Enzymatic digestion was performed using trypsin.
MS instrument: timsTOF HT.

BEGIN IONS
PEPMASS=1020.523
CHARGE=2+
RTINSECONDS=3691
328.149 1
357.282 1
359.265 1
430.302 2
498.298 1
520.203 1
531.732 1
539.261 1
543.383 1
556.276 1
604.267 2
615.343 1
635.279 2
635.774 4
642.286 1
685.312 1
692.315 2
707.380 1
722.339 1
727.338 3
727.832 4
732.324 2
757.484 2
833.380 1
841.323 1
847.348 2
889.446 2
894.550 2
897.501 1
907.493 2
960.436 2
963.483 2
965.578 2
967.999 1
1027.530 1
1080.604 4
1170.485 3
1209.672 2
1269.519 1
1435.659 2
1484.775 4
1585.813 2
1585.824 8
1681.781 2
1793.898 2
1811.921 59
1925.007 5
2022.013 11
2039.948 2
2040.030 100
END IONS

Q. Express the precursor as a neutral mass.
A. From (m/z − 1.00728) × 2 we get 2039.031 Da.

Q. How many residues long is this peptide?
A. Number of residues: 18.

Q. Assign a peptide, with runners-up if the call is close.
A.
1) DIPETFEQDAHDVIAVLK - 99%

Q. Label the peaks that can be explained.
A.
- internal PET, 328.149
- y3, 359.265
- y4, 430.302
- internal FEQD, 520.203
- y5, 543.383
- internal PETFE, 604.267
- b11²⁺, 642.286
- b6-H2O, 685.312
- internal PETFEQ, 732.324
- y7, 757.484
- y8, 894.550
- b8, 960.436
- y9, 965.578
- y10, 1080.604
- y13, 1484.775
- y14, 1585.824
- b15, 1681.781
- y16-H2O, 1793.898
- y16, 1811.921
- y17, 1925.007
- prec, 2040.030

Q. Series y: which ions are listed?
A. y3, y4, y5, y7, y8, y9, y10, y13, y14, y16 and y17.

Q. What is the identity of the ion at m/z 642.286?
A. m/z 642.286 represents b11²⁺, namely the first 11 residues (DIPETFEQDAH), charge 2+.